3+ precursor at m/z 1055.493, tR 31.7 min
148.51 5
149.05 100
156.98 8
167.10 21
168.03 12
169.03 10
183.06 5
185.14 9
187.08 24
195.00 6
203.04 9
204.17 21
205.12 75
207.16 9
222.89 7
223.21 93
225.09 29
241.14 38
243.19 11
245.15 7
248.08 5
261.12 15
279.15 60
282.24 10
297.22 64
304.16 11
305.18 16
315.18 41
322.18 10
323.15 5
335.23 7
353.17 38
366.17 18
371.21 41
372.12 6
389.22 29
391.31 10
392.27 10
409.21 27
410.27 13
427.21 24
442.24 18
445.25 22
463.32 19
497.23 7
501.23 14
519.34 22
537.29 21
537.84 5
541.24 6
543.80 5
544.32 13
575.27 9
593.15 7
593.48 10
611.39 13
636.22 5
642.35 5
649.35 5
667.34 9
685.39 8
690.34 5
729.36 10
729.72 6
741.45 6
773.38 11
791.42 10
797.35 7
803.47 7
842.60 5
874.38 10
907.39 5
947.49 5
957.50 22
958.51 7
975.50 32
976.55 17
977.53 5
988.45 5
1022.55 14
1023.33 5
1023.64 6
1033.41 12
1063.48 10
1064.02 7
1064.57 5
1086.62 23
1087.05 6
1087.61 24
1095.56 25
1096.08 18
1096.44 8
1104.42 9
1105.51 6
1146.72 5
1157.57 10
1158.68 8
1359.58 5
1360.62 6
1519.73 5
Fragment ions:
  305.18 y3 +SAK
  442.24 y4 +H
  541.24 y5 +V
  642.35 y6 +T
  729.36 y7 +S
  842.60 y8 +L
  1086.62 y10 +PM[Oxidation]
  543.80 y10²⁺
  1157.57 y11 +A
  1359.58 y13 +SD
  1519.73 y14 +C[Carbamidomethyl]
  1095.56 y21²⁺
  185.14 b2 +SP
  322.18 b3 +H
  409.21 b4 +S
  205.12 b4²⁺
  593.48 b6 +PS
  297.22 b6²⁺
  690.34 b7 +P
  803.47 b8 +I
  874.38 b9 +A
  975.50 b10 +T
  167.10 b2-H2O
  304.16 b3-H2O
  391.31 b4-H2O
  575.27 b6-H2O
  957.50 b10-H2O
  156.98 a2
  958.51 b10-H2O 13C
  976.55 b10 13C
  1158.68 y11 13C
Top hit: SPHSPSPIATPPSQSSSC[Carbamidomethyl]SDAPM[Oxidation]LSTVHSAK
Posterior probability: 0.99
Alternatives: none
Modified residues: carbamidomethylation on C18 and oxidation on M23
Elemental formula: C131H210N38O49S2
Explained intensity: 31%
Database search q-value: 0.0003
From protein: Bcl-2-associated transcription factor 1 (Bclaf1, Q8K019)
Organism: Mus musculus
Measured neutral mass: 3163.457 Da

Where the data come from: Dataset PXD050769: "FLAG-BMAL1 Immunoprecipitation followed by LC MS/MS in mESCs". Taxonomy: Mus musculus. Recorded for this sample: strain: embryonic stem cells; material: nuclear extract; genotype: FLAG-BMAL1 expressing; treatment: anti-FLAG immunoprecipitation; extract: anti-FLAG pull-down, on-bead tryptic digest. Digestion was done with trypsin. Run on LTQ Orbitrap, fragmented with HCD. Fragment tolerance: 0.5 m/z.